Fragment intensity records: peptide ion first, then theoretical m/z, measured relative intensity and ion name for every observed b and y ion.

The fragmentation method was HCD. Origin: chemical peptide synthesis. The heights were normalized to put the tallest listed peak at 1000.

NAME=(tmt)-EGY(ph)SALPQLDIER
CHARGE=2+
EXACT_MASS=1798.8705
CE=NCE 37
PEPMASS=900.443
mz 175.119 intens 780 y(1)
mz 304.162 intens 130 y(2)
mz 359.213 intens 440 b(1)
mz 416.234 intens 150 b(2)
mz 417.246 intens 1000 y(3)
mz 532.273 intens 130 y(4)
mz 645.357 intens 90 y(5)
mz 659.264 intens 130 b(3)
mz 746.296 intens 150 b(4)
mz 773.415 intens 40 y(6)
mz 817.333 intens 520 b(5)
mz 870.468 intens 800 y(7)
mz 930.417 intens 940 b(6)
mz 983.552 intens 130 y(8)
mz 1054.589 intens 70 y(9)
mz 1141.621 intens 100 y(10)
mz 1155.528 intens 70 b(8)
mz 1268.613 intens 20 b(9)
mz 1383.640 intens 110 b(10)
mz 1384.651 intens 70 y(11)
mz 1441.672 intens 120 y(12)
mz 1625.766 intens 70 b(12)

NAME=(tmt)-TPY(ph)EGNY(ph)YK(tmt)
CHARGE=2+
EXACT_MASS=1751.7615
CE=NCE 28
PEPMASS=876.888
mz 331.218 intens 1000 b(1)
mz 376.276 intens 180 y(1)
mz 539.339 intens 80 y(2)
mz 671.300 intens 40 b(3)
mz 711.783 intens 210 y(8)++
mz 800.343 intens 90 b(4)
mz 857.364 intens 20 b(5)
mz 896.412 intens 30 y(4)
mz 953.433 intens 130 y(5)
mz 971.407 intens 20 b(6)
mz 1082.476 intens 20 y(6)
mz 1214.437 intens 20 b(7)
mz 1377.500 intens 40 b(8)
mz 1422.558 intens 320 y(8)

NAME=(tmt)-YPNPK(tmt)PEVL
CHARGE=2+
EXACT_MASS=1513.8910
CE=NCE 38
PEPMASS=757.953
mz 231.170 intens 60 y(2)
mz 393.234 intens 1000 b(1)
mz 457.266 intens 100 y(4)
mz 490.286 intens 50 b(2)
mz 529.824 intens 450 b(5)++
mz 561.840 intens 50 y(8)++
mz 604.329 intens 230 b(3)
mz 642.871 intens 440 b(7)++
mz 692.405 intens 150 b(8)++
mz 814.524 intens 50 y(5)
mz 911.576 intens 540 y(6)
mz 1025.619 intens 60 y(7)
mz 1058.640 intens 20 b(5)
mz 1122.672 intens 430 y(8)

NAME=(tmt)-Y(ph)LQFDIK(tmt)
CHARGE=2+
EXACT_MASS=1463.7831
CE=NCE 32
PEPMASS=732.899
mz 376.231 intens 20 y(4)++
mz 376.276 intens 480 y(1)
mz 473.200 intens 300 b(1)
mz 489.360 intens 1000 y(2)
mz 586.284 intens 160 b(2)
mz 604.387 intens 150 y(3)
mz 714.343 intens 240 b(3)
mz 751.455 intens 160 y(4)
mz 861.411 intens 80 b(4)
mz 879.514 intens 100 y(5)
mz 976.438 intens 620 b(5)
mz 992.598 intens 120 y(6)
mz 1089.522 intens 110 b(6)

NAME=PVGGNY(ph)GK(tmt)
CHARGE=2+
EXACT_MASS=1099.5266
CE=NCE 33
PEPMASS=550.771
mz 197.128 intens 420 b(2)
mz 254.150 intens 190 b(3)
mz 311.171 intens 80 b(4)
mz 376.276 intens 220 y(1)
mz 395.689 intens 180 y(4)++
mz 424.199 intens 130 y(5)++
mz 433.297 intens 480 y(2)
mz 452.710 intens 300 y(6)++
mz 502.244 intens 220 y(7)++
mz 676.327 intens 250 y(3)
mz 790.370 intens 130 y(4)
mz 847.391 intens 240 y(5)
mz 904.413 intens 1000 y(6)

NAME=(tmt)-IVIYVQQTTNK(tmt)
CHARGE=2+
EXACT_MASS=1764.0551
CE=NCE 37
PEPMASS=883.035
mz 343.254 intens 880 b(1)
mz 376.276 intens 260 y(1)
mz 442.323 intens 1000 b(2)
mz 490.319 intens 200 y(2)
mz 555.407 intens 730 b(3)
mz 591.366 intens 220 y(3)
mz 692.414 intens 260 y(4)
mz 718.470 intens 530 b(4)
mz 817.539 intens 240 b(5)
mz 820.473 intens 170 y(5)
mz 945.597 intens 120 b(6)
mz 948.531 intens 210 y(6)
mz 1047.600 intens 160 y(7)
mz 1073.656 intens 50 b(7)
mz 1174.703 intens 30 b(8)
mz 1210.663 intens 160 y(8)
mz 1323.747 intens 100 y(9)
mz 1389.794 intens 10 b(10)
mz 1422.815 intens 80 y(10)

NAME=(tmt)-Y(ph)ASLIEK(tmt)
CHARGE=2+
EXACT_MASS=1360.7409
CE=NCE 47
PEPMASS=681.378
mz 366.247 intens 10 y(4)++
mz 376.276 intens 980 y(1)
mz 473.200 intens 1000 b(1)
mz 505.318 intens 560 y(2)
mz 544.237 intens 450 b(2)
mz 618.402 intens 280 y(3)
mz 631.269 intens 670 b(3)
mz 731.486 intens 60 y(4)
mz 744.353 intens 370 b(4)
mz 818.518 intens 60 y(5)
mz 857.437 intens 110 b(5)
mz 889.556 intens 60 y(6)
mz 986.480 intens 40 b(6)

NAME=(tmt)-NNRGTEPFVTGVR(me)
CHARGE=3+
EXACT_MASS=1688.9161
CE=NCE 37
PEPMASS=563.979
mz 189.135 intens 760 y(1)
mz 288.203 intens 30 y(2)
mz 307.682 intens 220 b(3)++
mz 336.193 intens 40 b(4)++
mz 345.224 intens 140 y(3)
mz 386.717 intens 80 b(5)++
mz 395.235 intens 220 y(7)++
mz 446.272 intens 410 y(4)
mz 451.238 intens 1000 b(6)++
mz 458.256 intens 80 b(2)
mz 499.764 intens 150 b(7)++
mz 545.341 intens 390 y(5)
mz 573.299 intens 470 b(8)++
mz 616.841 intens 30 y(11)++
mz 622.833 intens 300 b(9)++
mz 673.357 intens 190 b(10)++
mz 673.862 intens 170 y(12)++
mz 692.409 intens 220 y(6)
mz 701.867 intens 620 b(11)++
mz 751.402 intens 200 b(12)++
mz 772.426 intens 50 b(5)
mz 789.462 intens 940 y(7)
mz 901.469 intens 80 b(6)
mz 918.504 intens 60 y(8)
mz 1019.552 intens 30 y(9)
mz 1076.573 intens 120 y(10)
mz 1402.728 intens 20 b(11)

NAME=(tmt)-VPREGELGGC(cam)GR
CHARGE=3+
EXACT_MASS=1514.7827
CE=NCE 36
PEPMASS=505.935
mz 175.119 intens 625 y(1)
mz 291.700 intens 375 b(3)++
mz 329.239 intens 750 b(1)
mz 449.193 intens 250 y(4)
mz 449.253 intens 500 b(6)++
mz 534.306 intens 250 b(8)++
mz 562.817 intens 625 b(9)++
mz 594.283 intens 1000 y(11)++
mz 619.298 intens 1000 y(6)
mz 642.832 intens 375 b(10)++
mz 671.343 intens 500 b(11)++
mz 748.341 intens 125 y(7)
mz 805.362 intens 375 y(8)
mz 934.405 intens 375 y(9)

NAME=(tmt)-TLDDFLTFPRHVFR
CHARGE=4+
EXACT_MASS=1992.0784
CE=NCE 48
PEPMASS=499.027
mz 175.119 intens 430 y(1)
mz 279.661 intens 40 y(4)++
mz 322.187 intens 110 y(2)
mz 331.218 intens 440 b(1)
mz 357.712 intens 10 y(5)++
mz 406.238 intens 180 y(6)++
mz 421.256 intens 90 y(3)
mz 444.302 intens 250 b(2)
mz 479.772 intens 100 y(7)++
mz 530.296 intens 230 y(8)++
mz 558.315 intens 230 y(4)
mz 559.329 intens 510 b(3)
mz 586.838 intens 110 y(9)++
mz 674.356 intens 1000 b(4)
mz 811.469 intens 10 y(6)
mz 821.424 intens 80 b(5)

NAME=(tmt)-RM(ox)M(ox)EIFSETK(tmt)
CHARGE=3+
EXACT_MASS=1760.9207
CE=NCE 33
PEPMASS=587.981
mz 376.276 intens 500 y(1)
mz 405.196 intens 500 b(4)++
mz 461.738 intens 333 b(5)++
mz 477.323 intens 1000 y(2)
mz 535.272 intens 333 b(6)++
mz 606.366 intens 500 y(3)
mz 693.398 intens 833 y(4)
mz 840.466 intens 500 y(5)